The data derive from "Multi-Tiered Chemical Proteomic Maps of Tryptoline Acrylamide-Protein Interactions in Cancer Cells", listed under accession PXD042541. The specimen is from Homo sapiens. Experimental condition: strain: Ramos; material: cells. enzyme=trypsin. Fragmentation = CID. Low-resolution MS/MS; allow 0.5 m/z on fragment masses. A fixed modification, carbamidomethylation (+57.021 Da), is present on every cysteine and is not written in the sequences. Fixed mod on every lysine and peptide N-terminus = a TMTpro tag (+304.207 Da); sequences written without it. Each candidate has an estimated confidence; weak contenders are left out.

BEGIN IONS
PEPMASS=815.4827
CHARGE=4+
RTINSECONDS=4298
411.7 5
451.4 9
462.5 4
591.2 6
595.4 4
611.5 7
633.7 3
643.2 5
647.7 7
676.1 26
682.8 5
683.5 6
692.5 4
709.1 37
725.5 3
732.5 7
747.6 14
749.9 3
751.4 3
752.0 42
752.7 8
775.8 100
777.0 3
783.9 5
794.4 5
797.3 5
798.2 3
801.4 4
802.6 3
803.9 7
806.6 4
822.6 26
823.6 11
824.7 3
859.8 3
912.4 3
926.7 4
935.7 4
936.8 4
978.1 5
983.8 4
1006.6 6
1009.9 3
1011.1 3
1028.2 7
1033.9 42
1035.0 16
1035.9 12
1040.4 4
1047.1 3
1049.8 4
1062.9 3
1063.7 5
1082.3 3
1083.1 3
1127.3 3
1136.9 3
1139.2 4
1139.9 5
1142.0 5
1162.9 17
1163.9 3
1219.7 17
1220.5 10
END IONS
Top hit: KGEQELAEVKVEAIPNCK - near certain, 99%
Modified residues: only the fixed ones
Molecular formula: C119[13C]28H248N28[15N]8O42S
Calculated monoisotopic mass: 3257.8800 Da
Matched intensity: 66%
From protein: Neutral amino acid transporter A (SLC1A4, P43007)
Position in protein: 484-501
Identified fragments:
- y1 +K, 451.4
- y2 +C, 611.5
- y3 +N, 725.5
- y4 +P, 822.6
- y5 +I, 935.7
- y6 +A, 1006.6
- y12^2, 983.8
- y13^2 +L, 1040.4
- b8^2, 747.6
- b10^3 +VK, 676.1
- b11^3 +V, 709.1
- b12^2 +E, 1127.3
- b12^3, 752.0
- b13^2 +A, 1162.9
- b13^3, 775.8
- b14^2 +I, 1219.7
- b4-H2O, 1033.9
- y4 M+1, 823.6
- b4-H2O M+1, 1035.0